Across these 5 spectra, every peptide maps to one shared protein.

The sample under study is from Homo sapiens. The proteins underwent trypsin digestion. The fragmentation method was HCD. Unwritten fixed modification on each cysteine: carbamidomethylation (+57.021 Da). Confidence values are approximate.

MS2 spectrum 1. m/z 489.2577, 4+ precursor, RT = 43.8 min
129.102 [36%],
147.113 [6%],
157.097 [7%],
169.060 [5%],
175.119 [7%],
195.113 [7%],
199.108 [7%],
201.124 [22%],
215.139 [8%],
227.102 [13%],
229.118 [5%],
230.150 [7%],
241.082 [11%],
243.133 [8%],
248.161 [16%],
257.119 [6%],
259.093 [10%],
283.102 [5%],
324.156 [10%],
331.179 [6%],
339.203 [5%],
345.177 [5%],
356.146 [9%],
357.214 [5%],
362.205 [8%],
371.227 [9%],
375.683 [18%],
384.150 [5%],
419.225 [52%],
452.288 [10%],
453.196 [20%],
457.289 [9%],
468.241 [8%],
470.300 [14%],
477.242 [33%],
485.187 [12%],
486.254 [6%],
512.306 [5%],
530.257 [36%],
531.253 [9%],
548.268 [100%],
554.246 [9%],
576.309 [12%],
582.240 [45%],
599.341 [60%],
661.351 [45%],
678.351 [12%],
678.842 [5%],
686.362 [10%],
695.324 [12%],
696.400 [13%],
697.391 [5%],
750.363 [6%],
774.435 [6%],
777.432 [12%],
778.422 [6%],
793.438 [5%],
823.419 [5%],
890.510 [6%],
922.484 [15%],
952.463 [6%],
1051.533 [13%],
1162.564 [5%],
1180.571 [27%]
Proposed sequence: DLKLEPPEEEIIEGNTK
Chance of being right: 99%
Alternatives: none
Peak annotations: 147.113 is y1, 248.161 is y2, 362.205 is y3, 419.225 is y4, 548.268 is y5, 661.351 is y6, 331.179 is y6++, 774.435 is y7, 229.118 is b2, 357.214 is b3, 470.300 is b4, 599.341 is b5, 696.400 is b6, 793.438 is b7, 922.484 is b8, 1051.533 is b9, 1180.571 is b10, 129.102 is y1-H2O, 230.150 is y2-H2O, 345.177 is y3-NH3, 530.257 is y5-H2O, 339.203 is b3-H2O, 452.288 is b4-H2O, 1162.564 is b10-H2O, 201.124 is a2, 195.113 is int. PP, 199.108 is int. EP-CO, 215.139 is int. LE-CO, 227.102 is int. EP, 241.082 is int. EE-H2O, 243.133 is int. LE, 259.093 is int. EE, 324.156 is int. EPP, 356.146 is int. PEE, 371.227 is int. KLE, 453.196 is int. EPPE, 485.187 is int. PEEE, 582.240 is int. PPEEE, 695.324 is int. PPEEEI

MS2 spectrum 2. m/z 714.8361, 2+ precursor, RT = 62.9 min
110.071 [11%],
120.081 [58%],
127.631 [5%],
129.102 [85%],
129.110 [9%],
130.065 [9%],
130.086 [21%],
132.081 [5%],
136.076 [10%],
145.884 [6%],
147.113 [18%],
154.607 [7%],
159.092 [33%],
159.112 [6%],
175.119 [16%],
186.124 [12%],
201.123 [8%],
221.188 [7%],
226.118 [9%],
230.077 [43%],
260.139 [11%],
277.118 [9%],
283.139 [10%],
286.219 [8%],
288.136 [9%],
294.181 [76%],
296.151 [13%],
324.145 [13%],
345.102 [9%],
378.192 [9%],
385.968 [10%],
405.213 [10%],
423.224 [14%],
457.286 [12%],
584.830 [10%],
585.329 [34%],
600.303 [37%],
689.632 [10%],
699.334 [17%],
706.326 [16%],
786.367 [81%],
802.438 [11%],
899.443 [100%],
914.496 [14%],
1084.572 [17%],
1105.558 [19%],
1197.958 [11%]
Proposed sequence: NDDGKLSFEEFK
Chance of being right: 99%
Alternatives: none
Peak annotations: 147.113 is y1, 294.181 is y2, 423.224 is y3, 699.334 is y5, 786.367 is y6, 899.443 is y7, 1084.572 is y9, 600.303 is y10++, 230.077 is b2, 345.102 is b3, 129.102 is y1-H2O, 130.086 is y1-NH3, 405.213 is y3-H2O, 706.326 is precursor-NH3++, 186.124 is int. GK, 201.123 is int. LS, 277.118 is int. FE, 120.081 is imm F

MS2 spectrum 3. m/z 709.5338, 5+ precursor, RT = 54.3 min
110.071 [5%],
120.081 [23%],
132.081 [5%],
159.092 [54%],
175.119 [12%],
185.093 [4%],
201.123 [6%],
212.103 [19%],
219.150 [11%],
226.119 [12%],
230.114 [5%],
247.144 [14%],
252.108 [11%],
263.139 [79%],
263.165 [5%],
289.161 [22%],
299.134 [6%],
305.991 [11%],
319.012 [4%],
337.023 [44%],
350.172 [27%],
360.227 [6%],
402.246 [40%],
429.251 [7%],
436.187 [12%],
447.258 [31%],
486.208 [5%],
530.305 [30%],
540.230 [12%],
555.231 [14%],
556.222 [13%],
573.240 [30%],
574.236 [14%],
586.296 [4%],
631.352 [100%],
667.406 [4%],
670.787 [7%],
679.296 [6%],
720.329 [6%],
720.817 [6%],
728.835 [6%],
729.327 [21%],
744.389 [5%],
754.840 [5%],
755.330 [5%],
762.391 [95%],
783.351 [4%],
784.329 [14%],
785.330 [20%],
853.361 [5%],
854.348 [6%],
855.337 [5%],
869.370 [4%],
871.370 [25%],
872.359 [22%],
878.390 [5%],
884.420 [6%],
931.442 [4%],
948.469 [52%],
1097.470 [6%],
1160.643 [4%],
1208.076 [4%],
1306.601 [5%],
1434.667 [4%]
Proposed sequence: HNSFSPNSPQFNVSGPGLLEEDNQWMTQINR
Chance of being right: 99%
Alternatives: none
Peak annotations: 175.119 is y1, 289.161 is y2, 402.246 is y3, 530.305 is y4, 631.352 is y5, 762.391 is y6, 948.469 is y7, 252.108 is b2, 486.208 is b4, 573.240 is b5, 784.329 is b7, 871.370 is b8, 436.187 is b8++, 679.296 is b12++, 728.835 is b13++, 744.389 is y6-H2O, 931.442 is y7-NH3, 555.231 is b5-H2O, 853.361 is b8-H2O, 854.348 is b8-NH3, 540.230 is b10-NH3++, 670.787 is b12-NH3++, 185.093 is int. SP, 212.103 is int. PN, 226.119 is int. PQ, 230.114 is int. TQ, 299.134 is int. SPN, 586.296 is int. PQFNV, 110.071 is imm H, 120.081 is imm F, 159.092 is imm W

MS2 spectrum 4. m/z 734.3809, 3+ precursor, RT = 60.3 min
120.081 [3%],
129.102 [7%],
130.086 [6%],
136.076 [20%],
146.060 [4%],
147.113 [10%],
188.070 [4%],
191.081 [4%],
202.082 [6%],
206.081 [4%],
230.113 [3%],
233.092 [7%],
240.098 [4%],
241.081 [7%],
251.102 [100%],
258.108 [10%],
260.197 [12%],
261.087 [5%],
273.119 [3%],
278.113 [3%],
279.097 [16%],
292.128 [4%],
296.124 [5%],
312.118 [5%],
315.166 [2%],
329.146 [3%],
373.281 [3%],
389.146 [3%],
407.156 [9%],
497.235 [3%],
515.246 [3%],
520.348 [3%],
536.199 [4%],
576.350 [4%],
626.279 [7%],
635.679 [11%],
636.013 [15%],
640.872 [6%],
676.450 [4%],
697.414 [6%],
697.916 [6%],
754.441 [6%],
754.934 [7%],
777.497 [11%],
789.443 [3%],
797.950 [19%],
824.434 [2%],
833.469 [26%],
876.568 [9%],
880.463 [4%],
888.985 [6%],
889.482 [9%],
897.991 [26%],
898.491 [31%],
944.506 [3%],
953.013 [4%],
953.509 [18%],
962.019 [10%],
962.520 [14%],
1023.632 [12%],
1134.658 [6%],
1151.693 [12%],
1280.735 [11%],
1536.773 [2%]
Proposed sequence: DYQEASNLEQFVTRFLLK
Chance of being right: 99%
Alternatives: none
Peak annotations: 147.113 is y1, 260.197 is y2, 373.281 is y3, 520.348 is y4, 676.450 is y5, 777.497 is y6, 876.568 is y7, 1023.632 is y8, 1151.693 is y9, 576.350 is y9++, 1280.735 is y10, 640.872 is y10++, 697.414 is y11++, 754.441 is y12++, 797.950 is y13++, 833.469 is y14++, 897.991 is y15++, 962.019 is y16++, 279.097 is b2, 407.156 is b3, 536.199 is b4, 129.102 is y1-H2O, 130.086 is y1-NH3, 1134.658 is y9-NH3, 789.443 is y13-NH3++, 888.985 is y15-H2O++, 889.482 is y15-NH3++, 953.013 is y16-H2O++, 953.509 is y16-NH3++, 261.087 is b2-H2O, 389.146 is b3-H2O, 251.102 is a2, 202.082 is int. SN, 230.113 is int. QE-CO, 240.098 is int. QE-H2O, 258.108 is int. QE, 273.119 is int. ASN, 292.128 is int. YQ, 315.166 is int. SNL, 329.146 is int. QEA, 120.081 is imm F, 136.076 is imm Y, 697.916 is y11++ isotope, 898.491 is y15++ isotope, 962.520 is y16++ isotope

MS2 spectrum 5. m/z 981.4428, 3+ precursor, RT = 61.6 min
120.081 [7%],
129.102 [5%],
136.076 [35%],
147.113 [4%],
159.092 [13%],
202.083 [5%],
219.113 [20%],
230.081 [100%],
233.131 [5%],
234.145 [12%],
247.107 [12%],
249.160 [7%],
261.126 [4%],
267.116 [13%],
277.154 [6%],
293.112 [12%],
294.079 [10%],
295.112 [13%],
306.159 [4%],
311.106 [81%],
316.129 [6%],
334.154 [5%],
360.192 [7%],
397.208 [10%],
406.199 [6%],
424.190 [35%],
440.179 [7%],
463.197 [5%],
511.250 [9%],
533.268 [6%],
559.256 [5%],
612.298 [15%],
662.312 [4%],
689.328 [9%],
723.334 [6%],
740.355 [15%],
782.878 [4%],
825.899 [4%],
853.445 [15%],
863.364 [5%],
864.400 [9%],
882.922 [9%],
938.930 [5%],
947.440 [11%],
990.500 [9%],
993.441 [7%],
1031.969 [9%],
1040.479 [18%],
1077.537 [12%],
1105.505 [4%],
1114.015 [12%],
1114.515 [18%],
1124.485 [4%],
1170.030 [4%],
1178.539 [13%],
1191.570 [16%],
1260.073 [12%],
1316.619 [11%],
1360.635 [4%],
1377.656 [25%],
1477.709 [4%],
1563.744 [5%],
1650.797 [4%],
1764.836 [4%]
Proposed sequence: YM[Oxidation]IYEFWENSSVWNSHLQTNYSK
Chance of being right: 99%
Alternatives: none
Peak annotations: 147.113 is y1, 234.145 is y2, 397.208 is y3, 511.250 is y4, 612.298 is y5, 740.355 is y6, 853.445 is y7, 990.500 is y8, 1077.537 is y9, 1191.570 is y10, 1377.656 is y11, 689.328 is y11++, 1563.744 is y13, 1650.797 is y14, 825.899 is y14++, 1764.836 is y15, 882.922 is y15++, 947.440 is y16++, 1040.479 is y17++, 1114.015 is y18++, 1178.539 is y19++, 1260.073 is y20++, 1316.619 is y21++, 311.106 is b2, 424.190 is b3, 863.364 is b6, 129.102 is y1-H2O, 723.334 is y6-NH3, 1360.635 is y11-NH3, 938.930 is y16-NH3++, 1031.969 is y17-NH3++, 1105.505 is y18-NH3++, 1170.030 is y19-NH3++, 247.107 is b2-CH4SO, 360.192 is b3-CH4SO, 202.083 is int. NS, 233.131 is int. M[Oxidation]I-CO, 249.160 is int. IY-CO, 261.126 is int. M[Oxidation]I, 277.154 is int. IY, 293.112 is int. YE, 306.159 is int. FW-CO, 316.129 is int. WE, 334.154 is int. FW, 406.199 is int. IYE, 440.179 is int. YEF, 463.197 is int. EFW, 120.081 is imm F, 136.076 is imm Y, 159.092 is imm W, 1114.515 is y18++ isotope

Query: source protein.
N-terminal EF-hand calcium-binding protein 1 (NECAB1, Q8N987).

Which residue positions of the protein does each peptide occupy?
NDDGKLSFEEFK (41-52), DYQEASNLEQFVTRFLLK (120-137), HNSFSPNSPQFNVSGPGLLEEDNQWMTQINR (190-220), DLKLEPPEEEIIEGNTK (232-248), YMIYEFWENSSVWNSHLQTNYSK (299-321).

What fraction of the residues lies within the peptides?
101 of 351 residues; coverage 29%.